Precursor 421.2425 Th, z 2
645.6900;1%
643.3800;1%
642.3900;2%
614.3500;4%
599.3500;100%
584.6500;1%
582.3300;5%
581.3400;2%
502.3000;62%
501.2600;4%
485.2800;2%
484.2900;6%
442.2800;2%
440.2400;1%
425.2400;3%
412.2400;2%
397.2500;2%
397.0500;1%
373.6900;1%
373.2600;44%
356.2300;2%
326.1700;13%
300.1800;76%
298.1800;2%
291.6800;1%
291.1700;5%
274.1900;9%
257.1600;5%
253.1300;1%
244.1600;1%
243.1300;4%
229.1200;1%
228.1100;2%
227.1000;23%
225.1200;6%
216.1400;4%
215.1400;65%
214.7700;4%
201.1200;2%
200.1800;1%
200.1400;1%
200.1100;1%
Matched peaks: a2 = 215.1400, b2-H2O = 225.1200, int(EV) = 229.1200, b2 = 243.1300, y2-NH3 = 257.1600, y2 = 274.1900, y5-H2O^2 = 291.1700, y5^2 = 300.1800, int(PEV) = 326.1700, y3-NH3 = 356.2300, y3 = 373.2600, precursor-H2O^2 = 412.2400, int(PEVV) = 425.2400, y4-H2O = 484.2900, y4-NH3 = 485.2800, y4 = 502.3000, y5-H2O = 581.3400, y5-NH3 = 582.3300, y5 = 599.3500
Best hit: ELPEVVR, probability 0.95
PTMs: none | Calculated monoisotopic mass: 840.4705 Da | Matched intensity: 86% | Backbone bonds with an ion: 4 of 6 | Source protein: D-beta-hydroxybutyrate dehydrogenase, mitochondrial (Bdh1, P29147) | Protein positions: 263-269 | Protein's organism: Rattus norvegicus

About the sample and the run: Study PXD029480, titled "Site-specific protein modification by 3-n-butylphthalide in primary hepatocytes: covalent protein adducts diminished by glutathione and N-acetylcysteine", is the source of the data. Source organism: Rattus norvegicus. Digestion protease: trypsin. Instrument used: Q Exactive HF-X.